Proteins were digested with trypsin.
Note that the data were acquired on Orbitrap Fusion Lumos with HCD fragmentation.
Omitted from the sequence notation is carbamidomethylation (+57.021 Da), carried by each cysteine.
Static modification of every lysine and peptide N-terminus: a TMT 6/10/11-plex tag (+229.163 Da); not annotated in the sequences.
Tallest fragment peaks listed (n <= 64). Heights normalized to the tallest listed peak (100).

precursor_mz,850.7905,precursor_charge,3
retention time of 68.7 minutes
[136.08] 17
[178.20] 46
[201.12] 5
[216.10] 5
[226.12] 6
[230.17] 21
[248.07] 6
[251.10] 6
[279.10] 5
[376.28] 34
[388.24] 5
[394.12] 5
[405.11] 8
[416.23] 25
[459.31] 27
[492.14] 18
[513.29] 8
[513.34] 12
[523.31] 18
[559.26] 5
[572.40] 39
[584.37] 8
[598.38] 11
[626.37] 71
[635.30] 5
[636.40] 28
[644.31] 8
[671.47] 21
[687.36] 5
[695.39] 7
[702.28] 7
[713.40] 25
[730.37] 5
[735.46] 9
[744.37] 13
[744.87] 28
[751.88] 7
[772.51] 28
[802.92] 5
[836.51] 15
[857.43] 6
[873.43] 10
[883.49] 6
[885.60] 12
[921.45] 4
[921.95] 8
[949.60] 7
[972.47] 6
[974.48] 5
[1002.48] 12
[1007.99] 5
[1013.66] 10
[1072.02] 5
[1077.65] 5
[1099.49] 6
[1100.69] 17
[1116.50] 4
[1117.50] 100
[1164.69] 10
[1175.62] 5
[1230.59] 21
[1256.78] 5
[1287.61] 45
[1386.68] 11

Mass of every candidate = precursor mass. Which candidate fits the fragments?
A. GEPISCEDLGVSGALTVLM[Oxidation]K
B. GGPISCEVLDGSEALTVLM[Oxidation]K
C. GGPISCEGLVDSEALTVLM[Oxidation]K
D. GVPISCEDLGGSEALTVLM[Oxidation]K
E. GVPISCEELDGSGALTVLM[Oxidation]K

A, namely GEPISCEDLGVSGALTVLM[Oxidation]K. Matched b and y ions stand at 18 for A, 6 for B, 6 for C, 6 for D and 9 for E.

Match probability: 99%
Annotated peaks:
| m/z | ion |
|---|---|
| 201.12 | internal IS |
| 216.10 | internal SGA |
| 230.17 | tag ion |
| 248.07 | internal SC |
| 376.28 | y1 |
| 388.24 | a2 |
| 405.11 | internal CED |
| 416.23 | b2 |
| 459.31 | y2-CH4SO |
| 492.14 | internal SCED |
| 513.29 | b3 |
| 523.31 | y2 |
| 572.40 | y3-CH4SO |
| 598.38 | a4 |
| 626.37 | b4 |
| 636.40 | y3 |
| 671.47 | y4-CH4SO |
| 695.39 | b5-H2O |
| 702.28 | internal PISCED |
| 713.40 | b5 |
| 735.46 | y4 |
| 772.51 | y5-CH4SO |
| 836.51 | y5 |
| 873.43 | b6 |
| 885.60 | y6-CH4SO |
| 949.60 | y6 |
| 974.48 | a7 |
| 1002.48 | b7 |
| 1013.66 | y8-CH4SO |
| 1077.65 | y8 |
| 1099.49 | b8-H2O |
| 1100.69 | y9-CH4SO |
| 1117.50 | b8 |
| 1164.69 | y9 |
| 1230.59 | b9 |
| 1256.78 | y11-CH4SO |
| 1287.61 | b10 |
| 1386.68 | b11 |